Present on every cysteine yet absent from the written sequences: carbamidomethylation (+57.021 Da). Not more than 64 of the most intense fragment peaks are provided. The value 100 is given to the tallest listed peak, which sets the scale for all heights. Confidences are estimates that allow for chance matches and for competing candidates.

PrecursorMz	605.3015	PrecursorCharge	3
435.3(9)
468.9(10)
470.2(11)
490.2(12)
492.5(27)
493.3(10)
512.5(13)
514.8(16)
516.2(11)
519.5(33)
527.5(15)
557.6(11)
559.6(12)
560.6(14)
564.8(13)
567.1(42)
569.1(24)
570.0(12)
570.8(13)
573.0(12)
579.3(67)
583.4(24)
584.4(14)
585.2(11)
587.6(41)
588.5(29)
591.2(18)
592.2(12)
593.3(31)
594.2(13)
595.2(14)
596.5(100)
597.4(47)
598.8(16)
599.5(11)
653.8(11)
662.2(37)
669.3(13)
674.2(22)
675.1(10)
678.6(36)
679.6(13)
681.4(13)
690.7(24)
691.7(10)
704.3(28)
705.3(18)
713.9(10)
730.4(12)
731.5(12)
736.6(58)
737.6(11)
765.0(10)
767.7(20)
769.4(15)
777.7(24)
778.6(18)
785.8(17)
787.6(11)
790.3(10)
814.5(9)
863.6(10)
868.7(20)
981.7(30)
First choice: KLPEPPNSDSAWGPYR (confidence 90%)
Mods: none
Chemical formula: C82H120N22O25
Calculated monoisotopic mass: 1812.8795 Da
Mass error: +1.7 ppm
Share of listed intensity explained: 17%
Backbone bonds with an ion: 6 of 15
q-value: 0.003
Taxon: Selaginella moellendorffii
Fragment annotation:
435.3(9) <y3>
468.9(10) <unknown>
470.2(11) <unknown>
490.2(12) <b9(2+)>
492.5(27) <y4>
493.3(10) <unknown>
512.5(13) <unknown>
514.8(16) <unknown>
516.2(11) <unknown>
519.5(33) <unknown>
527.5(15) <unknown>
557.6(11) <unknown>
559.6(12) <unknown>
560.6(14) <unknown>
564.8(13) <unknown>
567.1(42) <unknown>
569.1(24) <b11(2+)>
570.0(12) <unknown>
570.8(13) <unknown>
573.0(12) <unknown>
579.3(67) <unknown>
583.4(24) <unknown>
584.4(14) <unknown>
585.2(11) <unknown>
587.6(41) <unknown>
588.5(29) <unknown>
591.2(18) <unknown>
592.2(12) <unknown>
593.3(31) <unknown>
594.2(13) <unknown>
595.2(14) <unknown>
596.5(100) <unknown>
597.4(47) <unknown>
598.8(16) <unknown>
599.5(11) <unknown>
653.8(11) <unknown>
662.2(37) <b12(2+)>
669.3(13) <unknown>
674.2(22) <y12(2+)>
675.1(10) <unknown>
678.6(36) <y5>
679.6(13) <y5+i>
681.4(13) <unknown>
690.7(24) <b13(2+)>
691.7(10) <unknown>
704.3(28) <unknown>
705.3(18) <unknown>
713.9(10) <unknown>
730.4(12) <unknown>
731.5(12) <unknown>
736.6(58) <unknown>
737.6(11) <unknown>
765.0(10) <unknown>
767.7(20) <unknown>
769.4(15) <unknown>
777.7(24) <unknown>
778.6(18) <unknown>
785.8(17) <unknown>
787.6(11) <unknown>
790.3(10) <unknown>
814.5(9) <unknown>
863.6(10) <b8>
868.7(20) <unknown>
981.7(30) <unknown>

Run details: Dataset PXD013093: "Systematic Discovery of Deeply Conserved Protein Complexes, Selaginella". In terms of species, the sample is from Selaginella moellendorffii. Sample conditions: run type: fraction series; material: green tissue; extract: native protein extract, size exclusion chromatography; fraction: SEC fraction 30. The sample was digested using trypsin. Instrument | Orbitrap Fusion Lumos. Fragment masses are of low resolution, good to about 0.5 m/z.